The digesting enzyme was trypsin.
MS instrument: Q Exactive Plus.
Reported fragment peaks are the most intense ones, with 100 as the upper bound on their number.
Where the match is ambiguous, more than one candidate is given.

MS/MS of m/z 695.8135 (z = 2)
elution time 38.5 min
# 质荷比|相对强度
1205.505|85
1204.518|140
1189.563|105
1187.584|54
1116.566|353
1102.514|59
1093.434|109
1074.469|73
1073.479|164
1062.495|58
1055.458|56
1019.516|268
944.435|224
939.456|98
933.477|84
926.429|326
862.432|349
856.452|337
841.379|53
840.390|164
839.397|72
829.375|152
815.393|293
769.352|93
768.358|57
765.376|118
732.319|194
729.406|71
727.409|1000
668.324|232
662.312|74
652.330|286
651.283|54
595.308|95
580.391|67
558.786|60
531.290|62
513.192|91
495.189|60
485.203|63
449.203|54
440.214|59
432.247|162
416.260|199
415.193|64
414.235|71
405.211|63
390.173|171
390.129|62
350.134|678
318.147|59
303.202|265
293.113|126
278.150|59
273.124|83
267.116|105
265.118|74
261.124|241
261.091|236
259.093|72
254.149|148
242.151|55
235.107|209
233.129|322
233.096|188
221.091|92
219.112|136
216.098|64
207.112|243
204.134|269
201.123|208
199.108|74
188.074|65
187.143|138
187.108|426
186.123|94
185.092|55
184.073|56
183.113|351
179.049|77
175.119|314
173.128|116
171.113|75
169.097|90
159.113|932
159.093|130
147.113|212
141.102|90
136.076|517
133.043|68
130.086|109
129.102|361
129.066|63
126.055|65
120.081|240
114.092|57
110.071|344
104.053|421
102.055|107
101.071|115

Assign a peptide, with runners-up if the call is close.
SVMEEYGYEVGK
Assignment confidence: 99%

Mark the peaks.
E immonium at 102.055, M immonium at 104.053, y1-H2O+ at 129.102, y1-NH3+ at 130.086, Y immonium at 136.076, y1+ at 147.113, a2+ at 159.113, b2-H2O+ at 169.097, y2-H2O+ at 186.123, b2+ at 187.108, y2+ at 204.134, y3+ at 303.202, b3+ at 318.147, internal EYG at 350.134, y4-H2O+ at 414.235, y4+ at 432.247, internal GYEV at 449.203, y5+ at 595.308, y6+ at 652.330, y7+ at 815.393, y8-H2O+ at 926.429, y8+ at 944.435, y9-H2O+ at 1055.458, y9+ at 1073.479, y10+ at 1204.518
Further peaks fit a co-eluting peptide: VTAPYEPVDQLR (2+), giving y1+ at 175.119, b2+ at 201.123, y3+ at 416.260, y4+ at 531.290, y6+ at 727.409, y7+ at 856.452, y8+ at 1019.516, y9+ at 1116.566